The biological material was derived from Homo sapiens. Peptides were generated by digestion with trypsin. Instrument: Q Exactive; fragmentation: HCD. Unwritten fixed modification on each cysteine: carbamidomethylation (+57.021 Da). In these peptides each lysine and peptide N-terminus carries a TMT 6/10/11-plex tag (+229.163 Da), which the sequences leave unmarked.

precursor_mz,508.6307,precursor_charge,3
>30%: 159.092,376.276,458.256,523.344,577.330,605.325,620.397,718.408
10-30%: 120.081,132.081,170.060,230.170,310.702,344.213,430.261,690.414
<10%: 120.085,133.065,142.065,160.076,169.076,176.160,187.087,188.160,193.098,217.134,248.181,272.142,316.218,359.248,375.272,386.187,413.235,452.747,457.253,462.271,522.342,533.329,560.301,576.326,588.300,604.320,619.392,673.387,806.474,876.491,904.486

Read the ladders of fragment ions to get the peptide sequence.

Precursor m/z 508.6307 at 3+ works out to 1522.870 Da neutral mass.

y ladder (C-terminus first), start = water + proton (19.018):
y1 376.276: +357.258 = K(+229.16)
y2 523.344: +147.068 = F
y3 620.397: +97.053 = P
y4 806.474: +186.077 = W
From the end of the y ladder to the whole peptide (MH+): 717.40 = a stretch of undetermined residues

b series, N-terminal residue first, counted from a proton (1.007):
b1 344.213: +343.206 = N with the terminal +229.16
b2 458.256: +114.043 = N
b3 605.325: +147.069 = F
b4 718.408: +113.083 = L/I
b5 904.486: +186.078 = W
How far from the last b ion to MH+ minus water? 601.38 = a stretch of undetermined residues

The matched peptide is NNFLWPFK, calculated mass 1522.870 Da. These steps cannot tell L from I.

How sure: 99%
Peak labels:
* 120.081 = immonium F
* 159.092 = immonium W
* 230.170 = tag ion
* 310.702 = y3^2+
* 316.218 = a1
* 344.213 = b1
* 359.248 = y1-NH3
* 376.276 = y1
* 430.261 = a2
* 458.256 = b2
* 523.344 = y2
* 577.330 = a3
* 588.300 = b3-NH3
* 605.325 = b3
* 620.397 = y3
* 690.414 = a4
* 718.408 = b4
* 806.474 = y4
* 876.491 = a5
* 904.486 = b5